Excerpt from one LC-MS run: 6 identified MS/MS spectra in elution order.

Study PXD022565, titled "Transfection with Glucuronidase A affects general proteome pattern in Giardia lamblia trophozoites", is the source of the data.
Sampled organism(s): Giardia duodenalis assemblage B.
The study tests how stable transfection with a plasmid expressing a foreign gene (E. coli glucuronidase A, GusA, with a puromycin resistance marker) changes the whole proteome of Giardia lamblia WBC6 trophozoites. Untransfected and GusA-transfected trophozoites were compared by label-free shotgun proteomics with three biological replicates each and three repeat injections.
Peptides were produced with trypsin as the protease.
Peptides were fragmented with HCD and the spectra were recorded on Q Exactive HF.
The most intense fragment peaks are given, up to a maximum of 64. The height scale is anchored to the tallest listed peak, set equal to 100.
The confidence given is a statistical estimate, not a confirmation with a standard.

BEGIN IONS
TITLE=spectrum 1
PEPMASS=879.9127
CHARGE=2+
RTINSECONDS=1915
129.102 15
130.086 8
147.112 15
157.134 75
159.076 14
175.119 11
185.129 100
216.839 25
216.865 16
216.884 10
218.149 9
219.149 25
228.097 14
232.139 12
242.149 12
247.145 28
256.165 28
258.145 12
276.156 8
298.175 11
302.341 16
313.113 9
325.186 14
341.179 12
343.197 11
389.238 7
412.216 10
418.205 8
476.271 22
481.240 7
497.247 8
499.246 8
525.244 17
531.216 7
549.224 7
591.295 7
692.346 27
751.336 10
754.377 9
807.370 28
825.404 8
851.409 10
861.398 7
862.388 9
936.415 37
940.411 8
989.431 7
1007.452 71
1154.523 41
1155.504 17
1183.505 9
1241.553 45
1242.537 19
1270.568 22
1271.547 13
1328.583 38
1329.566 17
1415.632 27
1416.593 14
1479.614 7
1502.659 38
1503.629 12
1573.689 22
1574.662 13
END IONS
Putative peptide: ALASSSSFAEDTDSLEK isolated at M+1 - 0.99
Modified residues: none
Matched intensity: 61%
Order taken from the database: A1-L2
Peaks accounted for: 147.112 -> y1 | 276.156 -> y2 | 389.238 -> y3 | 476.271 -> y4 | 591.295 -> y5 | 692.346 -> y6 | 807.370 -> y7 | 936.415 -> y8 | 1007.452 -> y9 | 1154.523 -> y10 | 1241.553 -> y11 | 1328.583 -> y12 | 1415.632 -> y13 | 1502.659 -> y14 | 1573.689 -> y15 | 185.129 -> b2 | 256.165 -> b3 | 343.197 -> b4 | 129.102 -> y1-H2O | 130.086 -> y1-NH3 | 258.145 -> y2-H2O | 989.431 -> y9-H2O | 325.186 -> b4-H2O | 412.216 -> b5-H2O | 499.246 -> b6-H2O | 157.134 -> a2 | 159.076 -> int. AS

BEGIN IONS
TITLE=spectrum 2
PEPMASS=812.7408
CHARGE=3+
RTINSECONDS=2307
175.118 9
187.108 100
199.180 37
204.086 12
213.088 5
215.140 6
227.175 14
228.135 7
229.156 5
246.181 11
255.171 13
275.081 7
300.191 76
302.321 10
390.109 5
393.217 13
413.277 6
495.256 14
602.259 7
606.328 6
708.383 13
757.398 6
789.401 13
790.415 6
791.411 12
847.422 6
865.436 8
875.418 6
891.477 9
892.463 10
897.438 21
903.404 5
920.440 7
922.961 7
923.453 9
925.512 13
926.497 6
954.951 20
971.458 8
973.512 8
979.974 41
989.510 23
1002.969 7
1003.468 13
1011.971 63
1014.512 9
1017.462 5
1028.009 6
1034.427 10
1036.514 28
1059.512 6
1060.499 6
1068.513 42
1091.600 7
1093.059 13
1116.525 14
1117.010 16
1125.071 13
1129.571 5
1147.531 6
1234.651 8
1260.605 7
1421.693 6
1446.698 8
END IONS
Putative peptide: SVIINDTDRPGFMPTNANVM[Oxidation]VK isolated at M+1 - 0.99
Modified residues: oxidation on M20
Matched intensity: 68%
Order taken from the database: S1-V2, T7-D8, P10-M13, N16-A17, N18-V19, V21-K22
Peaks accounted for: 246.181 -> y2 | 393.217 -> y3 | 606.328 -> y5 | 791.411 -> y7 | 892.463 -> y8 | 989.510 -> y9 | 495.256 -> y9++ | 1421.693 -> y13 | 789.401 -> y14++ | 897.438 -> y16++ | 954.951 -> y17++ | 1011.971 -> y18++ | 1068.513 -> y19++ | 187.108 -> b2 | 300.191 -> b3 | 413.277 -> b4 | 1446.698 -> b13 | 229.156 -> y2-NH3 | 925.512 -> y9-CH4SO | 757.398 -> y14-CH4SO++ | 865.436 -> y16-CH4SO++ | 979.974 -> y18-CH4SO++ | 1002.969 -> y18-H2O++ | 1003.468 -> y18-NH3++ | 1036.514 -> y19-CH4SO++ | 1059.512 -> y19-H2O++ | 199.180 -> int. II-CO | 227.175 -> int. II | 228.135 -> int. IN

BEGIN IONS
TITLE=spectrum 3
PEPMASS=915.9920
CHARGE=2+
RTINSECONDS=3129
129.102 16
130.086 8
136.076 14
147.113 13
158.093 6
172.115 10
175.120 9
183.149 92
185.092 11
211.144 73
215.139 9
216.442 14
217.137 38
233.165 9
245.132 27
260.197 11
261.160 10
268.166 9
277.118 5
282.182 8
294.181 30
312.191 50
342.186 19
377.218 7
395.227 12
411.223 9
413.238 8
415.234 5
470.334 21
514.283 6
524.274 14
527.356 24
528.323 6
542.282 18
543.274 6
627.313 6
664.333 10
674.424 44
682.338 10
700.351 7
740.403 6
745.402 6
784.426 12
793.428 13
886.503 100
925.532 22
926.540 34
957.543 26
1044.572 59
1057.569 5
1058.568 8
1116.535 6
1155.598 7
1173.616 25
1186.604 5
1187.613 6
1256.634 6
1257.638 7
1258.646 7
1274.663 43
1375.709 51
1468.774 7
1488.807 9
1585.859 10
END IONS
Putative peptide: MLPLTTESAPDFGPLLK isolated at M+1 - 0.99
Modified residues: none
Matched intensity: 75%
Order taken from the database: M1-L2, P10-D11, P14-L15
Peaks accounted for: 147.113 -> y1 | 260.197 -> y2 | 470.334 -> y4 | 527.356 -> y5 | 674.424 -> y6 | 886.503 -> y8 | 957.543 -> y9 | 1044.572 -> y10 | 1173.616 -> y11 | 1274.663 -> y12 | 1375.709 -> y13 | 1488.807 -> y14 | 1585.859 -> y15 | 793.428 -> y15++ | 245.132 -> b2 | 342.186 -> b3 | 129.102 -> y1-H2O | 130.086 -> y1-NH3 | 1155.598 -> y11-H2O | 1257.638 -> y12-NH3 | 784.426 -> y15-H2O++ | 217.137 -> a2 | 183.149 -> int. LP-CO | 211.144 -> int. LP | 215.139 -> int. LT | 268.166 -> int. GPL | 294.181 -> int. PLT-H2O | 312.191 -> int. PLT | 413.238 -> int. PLTT | 415.234 -> int. FGPL | 542.282 -> int. PLTTE | 627.313 -> int. PDFGPL | 1258.646 -> y12-NH3 13C

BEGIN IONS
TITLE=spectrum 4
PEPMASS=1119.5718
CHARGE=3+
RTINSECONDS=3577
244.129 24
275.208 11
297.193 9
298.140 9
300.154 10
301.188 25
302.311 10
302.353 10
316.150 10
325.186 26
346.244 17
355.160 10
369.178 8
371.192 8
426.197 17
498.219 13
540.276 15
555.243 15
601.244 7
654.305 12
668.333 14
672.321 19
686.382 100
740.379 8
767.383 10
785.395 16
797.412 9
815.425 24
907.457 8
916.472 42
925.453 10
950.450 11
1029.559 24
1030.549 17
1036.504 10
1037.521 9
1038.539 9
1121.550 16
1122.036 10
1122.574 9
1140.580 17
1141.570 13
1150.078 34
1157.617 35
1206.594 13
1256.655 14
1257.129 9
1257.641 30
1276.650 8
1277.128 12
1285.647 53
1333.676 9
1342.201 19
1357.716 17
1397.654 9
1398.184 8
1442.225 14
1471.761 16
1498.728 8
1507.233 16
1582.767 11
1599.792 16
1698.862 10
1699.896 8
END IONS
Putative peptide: GVSVEAELGTLGGIEEDVQNTVQLTEPQDAKK isolated at M+2 - 0.99
Modified residues: none
Matched intensity: 74%
Order taken from the database: G1-V2, V4-E5, A6-E7, G13-I14, D17-Q19, T21-V22, P27-D29
Peaks accounted for: 275.208 -> y2 | 346.244 -> y3 | 686.382 -> y6 | 815.425 -> y7 | 916.472 -> y8 | 1029.559 -> y9 | 1157.617 -> y10 | 1357.716 -> y12 | 1471.761 -> y13 | 907.457 -> y16++ | 1036.504 -> y18++ | 1121.550 -> y20++ | 1150.078 -> y21++ | 1206.594 -> y22++ | 1257.129 -> y23++ | 1285.647 -> y24++ | 1342.201 -> y25++ | 1442.225 -> y27++ | 1599.792 -> y30++ | 244.129 -> b3 | 672.321 -> b7 | 785.395 -> b8 | 797.412 -> y7-H2O | 1140.580 -> y10-NH3 | 1141.570 -> y21-NH3++ | 1276.650 -> y24-H2O++ | 1277.128 -> y24-NH3++ | 1333.676 -> y25-NH3++ | 1398.184 -> y26-NH3++ | 325.186 -> b4-H2O | 654.305 -> b7-H2O | 767.383 -> b8-H2O | 925.453 -> b10-H2O | 1038.539 -> b11-H2O | 298.140 -> int. SVE-H2O | 300.154 -> int. VEA | 316.150 -> int. SVE | 355.160 -> int. EPQ | 371.192 -> int. AELG | 540.276 -> int. PQDAK | 1257.641 -> y23++ 13C

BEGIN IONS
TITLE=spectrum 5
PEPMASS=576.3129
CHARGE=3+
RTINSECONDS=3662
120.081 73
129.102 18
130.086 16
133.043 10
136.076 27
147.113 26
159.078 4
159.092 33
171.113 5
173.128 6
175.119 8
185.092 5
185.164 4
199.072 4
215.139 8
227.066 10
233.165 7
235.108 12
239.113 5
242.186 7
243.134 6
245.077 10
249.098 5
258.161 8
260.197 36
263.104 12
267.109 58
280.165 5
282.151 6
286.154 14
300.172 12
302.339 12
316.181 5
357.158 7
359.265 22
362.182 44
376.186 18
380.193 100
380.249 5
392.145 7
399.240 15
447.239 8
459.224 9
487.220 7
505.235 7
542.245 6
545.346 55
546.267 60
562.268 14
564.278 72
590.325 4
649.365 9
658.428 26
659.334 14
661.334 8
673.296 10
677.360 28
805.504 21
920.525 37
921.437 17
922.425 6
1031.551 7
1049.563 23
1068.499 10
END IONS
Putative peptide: HEIPSIEDFIWVLK isolated at M+1 - 0.99
Modified residues: none
Matched intensity: 84%
Order taken from the database: H1-E2, P4-S5
Peaks accounted for: 147.113 -> y1 | 260.197 -> y2 | 359.265 -> y3 | 545.346 -> y4 | 658.428 -> y5 | 805.504 -> y6 | 920.525 -> y7 | 1049.563 -> y8 | 267.109 -> b2 | 380.193 -> b3 | 564.278 -> b5 | 677.360 -> b6 | 921.437 -> b8 | 1068.499 -> b9 | 129.102 -> y1-H2O | 130.086 -> y1-NH3 | 242.186 -> y2-H2O | 1031.551 -> y8-H2O | 249.098 -> b2-H2O | 362.182 -> b3-H2O | 546.267 -> b5-H2O | 239.113 -> a2 | 649.365 -> a6 | 185.092 -> int. PS | 215.139 -> int. EI-CO | 227.066 -> int. ED-H2O | 235.108 -> int. DF-CO | 243.134 -> int. EI | 245.077 -> int. ED | 258.161 -> int. WV-CO | 263.104 -> int. DF | 286.154 -> int. WV | 300.172 -> int. IW | 376.186 -> int. DFI | 392.145 -> int. EDF | 399.240 -> int. IWV | 447.239 -> int. FIW | 542.245 -> int. PSIED | 562.268 -> int. DFIW | 120.081 -> imm F | 159.092 -> imm W

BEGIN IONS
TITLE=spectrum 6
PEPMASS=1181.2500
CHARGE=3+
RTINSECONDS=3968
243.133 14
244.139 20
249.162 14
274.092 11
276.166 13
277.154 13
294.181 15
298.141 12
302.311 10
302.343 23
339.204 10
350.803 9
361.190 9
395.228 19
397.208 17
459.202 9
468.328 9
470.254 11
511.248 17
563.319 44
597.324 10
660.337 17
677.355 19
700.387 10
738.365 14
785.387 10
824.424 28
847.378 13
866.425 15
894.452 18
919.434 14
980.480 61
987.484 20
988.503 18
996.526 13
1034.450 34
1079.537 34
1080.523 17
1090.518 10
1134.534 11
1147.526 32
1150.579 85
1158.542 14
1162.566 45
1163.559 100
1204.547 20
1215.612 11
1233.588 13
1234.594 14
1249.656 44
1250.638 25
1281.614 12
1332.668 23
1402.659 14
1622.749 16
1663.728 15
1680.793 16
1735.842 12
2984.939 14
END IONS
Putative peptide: YLLNLDSEDLGVVTIGSAGGFNGNFYFNPATFK isolated at M+1 - 0.85
Modified residues: none
Matched intensity: 24%
Order taken from the database: Y1-L2, L3-G11, V13-A18, G19-F25, P29-A30, F32-K33
Peaks accounted for: 294.181 -> y2 | 395.228 -> y3 | 563.319 -> y5 | 677.355 -> y6 | 824.424 -> y7 | 987.484 -> y8 | 1680.793 -> y15 | 277.154 -> b2 | 1233.588 -> b11 | 1332.668 -> b12 | 660.337 -> y6-NH3 | 1402.659 -> y12-NH3 | 1663.728 -> y15-NH3 | 1215.612 -> b11-H2O | 249.162 -> a2 | 1234.594 -> b11 13C
Likely also present: SRPQSESFDIGGFVDAIDEQLVAVNQNLNYSK (3+, m/z 1180.91): 244.139 -> b2 | 397.208 -> y3 | 511.248 -> y4 | 980.480 -> y8 | 1034.450 -> b9 | 1150.579 -> y10 | 1249.656 -> y11 | 1622.749 -> b15